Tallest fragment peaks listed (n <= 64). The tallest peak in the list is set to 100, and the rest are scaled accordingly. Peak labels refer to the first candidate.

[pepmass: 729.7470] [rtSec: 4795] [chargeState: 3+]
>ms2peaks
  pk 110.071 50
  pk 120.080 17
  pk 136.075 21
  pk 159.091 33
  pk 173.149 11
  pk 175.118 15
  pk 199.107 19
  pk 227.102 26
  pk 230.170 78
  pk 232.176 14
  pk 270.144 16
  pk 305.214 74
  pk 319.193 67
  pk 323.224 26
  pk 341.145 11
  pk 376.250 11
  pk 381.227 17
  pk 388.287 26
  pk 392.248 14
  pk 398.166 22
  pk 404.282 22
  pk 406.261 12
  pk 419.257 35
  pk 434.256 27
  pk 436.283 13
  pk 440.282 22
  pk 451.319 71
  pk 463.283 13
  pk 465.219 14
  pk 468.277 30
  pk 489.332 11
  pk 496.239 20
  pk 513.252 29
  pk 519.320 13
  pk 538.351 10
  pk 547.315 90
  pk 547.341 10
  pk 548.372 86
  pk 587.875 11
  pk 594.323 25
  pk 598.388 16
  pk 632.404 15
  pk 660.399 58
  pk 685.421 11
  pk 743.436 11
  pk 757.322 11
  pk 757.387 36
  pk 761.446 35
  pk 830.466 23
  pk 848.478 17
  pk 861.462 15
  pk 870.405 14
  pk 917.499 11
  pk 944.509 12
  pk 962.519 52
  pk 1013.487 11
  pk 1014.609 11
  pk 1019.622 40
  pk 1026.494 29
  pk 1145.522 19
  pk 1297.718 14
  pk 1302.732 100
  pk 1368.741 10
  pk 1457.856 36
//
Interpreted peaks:
- 120.080: immonium F
- 136.075: immonium Y
- 305.214: cleaved tag
- 440.282: a1+
- 451.319: y1+
- 468.277: b1+
- 538.351: y2+
- 587.875: y5++
- 685.421: y3+
- 1013.487: b6+
- 1457.856: y8+
Putative IDs:
1) (+304.21)-YFDPAN(+0.98)GK(+304.21)FSK(+304.21) | moderate
Neutral mass: 2186.219 Da

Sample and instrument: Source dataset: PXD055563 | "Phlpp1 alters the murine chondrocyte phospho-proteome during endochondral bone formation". Derived from Mus musculus. Conditions of this sample: material: chondrocytes; extract: total protein (unenriched); fraction: 01. The enzyme used for digestion was trypsin. Instrument | Orbitrap Fusion Lumos.